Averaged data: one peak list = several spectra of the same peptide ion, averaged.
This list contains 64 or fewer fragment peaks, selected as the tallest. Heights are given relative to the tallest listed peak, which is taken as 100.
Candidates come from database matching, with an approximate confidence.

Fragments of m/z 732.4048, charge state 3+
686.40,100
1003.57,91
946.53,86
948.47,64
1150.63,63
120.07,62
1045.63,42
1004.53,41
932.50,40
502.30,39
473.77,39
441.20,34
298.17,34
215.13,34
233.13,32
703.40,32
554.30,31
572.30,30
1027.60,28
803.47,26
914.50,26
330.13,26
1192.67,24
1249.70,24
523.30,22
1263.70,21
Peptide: ELFSLLTQLFGPYPSLLEK, probability 0.90
Modifications: none | Calculated monoisotopic mass: 2194.1926 Da | Bond coverage: 7 of 18 | Residues whose order the peaks leave open: E1-L5, T7-Q8, P12-Y13, P14-K19
Fragment matches:
686.40,100 <y6>
1003.57,91 <y9>
946.53,86 <y8>
948.47,64 <none>
1150.63,63 <y10>
120.07,62 <none>
1045.63,42 <b9>
1004.53,41 <none>
932.50,40 <b8>
502.30,39 <y9^2>
473.77,39 <y8^2>
441.20,34 <none>
298.17,34 <none>
215.13,34 <a2>
233.13,32 <none>
703.40,32 <b6>
554.30,31 <none>
572.30,30 <b5-H2O>
1027.60,28 <b9-H2O>
803.47,26 <y14^2>
914.50,26 <b8-H2O>
330.13,26 <none>
1192.67,24 <b10>
1249.70,24 <b11>
523.30,22 <none>
1263.70,21 <y11>

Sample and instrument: organism=Rattus norvegicus. Fragmentation by CID.